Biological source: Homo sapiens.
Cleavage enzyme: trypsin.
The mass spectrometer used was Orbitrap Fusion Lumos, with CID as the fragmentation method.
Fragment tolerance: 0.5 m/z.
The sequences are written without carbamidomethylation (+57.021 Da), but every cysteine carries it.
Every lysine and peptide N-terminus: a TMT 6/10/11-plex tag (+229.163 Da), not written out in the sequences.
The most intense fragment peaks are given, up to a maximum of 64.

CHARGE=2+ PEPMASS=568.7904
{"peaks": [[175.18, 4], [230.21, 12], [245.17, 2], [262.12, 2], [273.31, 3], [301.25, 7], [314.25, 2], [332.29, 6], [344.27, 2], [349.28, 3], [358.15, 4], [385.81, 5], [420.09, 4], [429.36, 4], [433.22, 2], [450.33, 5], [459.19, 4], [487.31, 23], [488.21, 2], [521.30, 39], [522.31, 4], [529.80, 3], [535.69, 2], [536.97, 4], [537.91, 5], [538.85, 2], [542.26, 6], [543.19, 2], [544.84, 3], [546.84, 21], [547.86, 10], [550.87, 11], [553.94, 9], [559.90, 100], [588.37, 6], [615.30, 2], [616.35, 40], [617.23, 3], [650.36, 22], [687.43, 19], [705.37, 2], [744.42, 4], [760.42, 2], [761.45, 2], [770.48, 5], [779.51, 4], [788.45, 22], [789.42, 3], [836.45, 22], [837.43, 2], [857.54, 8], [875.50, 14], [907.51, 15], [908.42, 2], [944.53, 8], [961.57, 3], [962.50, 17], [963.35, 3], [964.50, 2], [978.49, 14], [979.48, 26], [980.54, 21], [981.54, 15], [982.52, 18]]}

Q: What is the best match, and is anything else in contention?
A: {"AGEEATSSR": "99%"}

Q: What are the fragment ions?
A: 559.90 = parent-H2O^2; 616.35 = b(4); 521.30 = y(5); 487.31 = b(3); 788.45 = b(6); 650.36 = y(6); 836.45 = y(8); 687.43 = b(5); 962.50 = b(8); 875.50 = b(7); 944.53 = b(8)-H2O; 857.54 = b(7)-H2O; 301.25 = b(1); 332.29 = y(3)-NH3; 588.37 = a(4); 450.33 = y(4); 770.48 = b(6)-H2O; 522.31 = y(5)+i; 358.15 = b(2); 779.51 = y(7); 175.18 = y(1); 617.23 = b(4)+i; 273.31 = a(1); 789.42 = b(6)+i; 349.28 = y(3); 963.35 = b(8)+i; 245.17 = y(2)-NH3; 837.43 = y(8)+i; 488.21 = b(3)+i